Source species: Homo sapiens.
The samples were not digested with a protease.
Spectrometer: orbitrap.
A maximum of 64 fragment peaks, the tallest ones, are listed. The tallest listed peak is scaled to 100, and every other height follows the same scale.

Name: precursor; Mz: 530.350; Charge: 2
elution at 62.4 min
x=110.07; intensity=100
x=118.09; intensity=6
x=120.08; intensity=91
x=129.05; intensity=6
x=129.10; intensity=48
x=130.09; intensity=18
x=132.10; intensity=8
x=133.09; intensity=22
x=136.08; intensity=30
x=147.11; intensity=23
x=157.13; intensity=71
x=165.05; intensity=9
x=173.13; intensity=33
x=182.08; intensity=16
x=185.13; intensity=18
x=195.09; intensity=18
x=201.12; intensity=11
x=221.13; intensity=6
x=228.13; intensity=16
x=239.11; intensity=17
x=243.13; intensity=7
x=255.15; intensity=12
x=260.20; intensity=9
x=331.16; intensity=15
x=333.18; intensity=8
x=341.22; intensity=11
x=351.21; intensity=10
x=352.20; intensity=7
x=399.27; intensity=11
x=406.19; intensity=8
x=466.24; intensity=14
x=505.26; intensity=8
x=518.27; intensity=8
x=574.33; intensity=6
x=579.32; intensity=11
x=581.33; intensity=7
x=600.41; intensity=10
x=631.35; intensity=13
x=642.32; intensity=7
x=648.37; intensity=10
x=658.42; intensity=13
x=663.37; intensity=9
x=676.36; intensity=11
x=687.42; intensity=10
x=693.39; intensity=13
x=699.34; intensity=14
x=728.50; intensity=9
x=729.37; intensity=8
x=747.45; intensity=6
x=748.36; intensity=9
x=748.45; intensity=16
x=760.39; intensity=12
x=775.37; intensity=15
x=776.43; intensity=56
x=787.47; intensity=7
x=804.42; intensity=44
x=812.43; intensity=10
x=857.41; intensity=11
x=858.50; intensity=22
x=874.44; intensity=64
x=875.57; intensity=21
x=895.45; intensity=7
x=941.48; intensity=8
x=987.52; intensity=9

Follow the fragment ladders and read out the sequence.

Converting the precursor at m/z 530.350 (2+) to neutral mass gives 1058.685 Da.

y series, C-terminal residue first, counted from water plus a proton (19.018):
y1 147.11: +128.09 = K
y2 260.20: +113.09 = L/I
y(n) 600.41: +340.21 = a gap, left open
y(n) 728.50: +128.09 = K
y(n) 875.57: +147.07 = F
Gap between the last y ion and the whole peptide (MH+): 184.12 = a mass that would fit A + L/I

From the N-terminus, the b series, with one proton (1.007) as its origin:
b2 185.13: +184.12 = a mass that would fit A + L/I
b(n) 574.33: +389.20 = a gap, left open
b(n) 687.42: +113.09 = L/I
From: last b ion; to: whole peptide (MH+ - H2O); difference: 354.26 = a gap, left open

Given the precursor mass, the b ion at 574.33 and the y ion at 600.41 break bonds that are 114.04 apart: N
Given the precursor mass, the b ion at 687.42 and the y ion at 260.20 break bonds that are 113.08 apart: L/I

Partial sequence: {184.12}FKNLLLK. L = Leu or Ile.

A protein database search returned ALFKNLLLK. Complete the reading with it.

AL weighs 184.121, for the gap of 184.12.
Whole peptide: calculated 1058.685 Da, measured 1058.685.

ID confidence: confident
Peak assignments: 120.08 (imm. F); 129.10 (y1-18); 130.09 (y1-17); 147.11 (y1); 157.13 (a2); 185.13 (b2); 260.20 (y2); 341.22 (int. NLL); 574.33 (b5); 600.41 (y5); 687.42 (b6); 728.50 (y6); 875.57 (y7)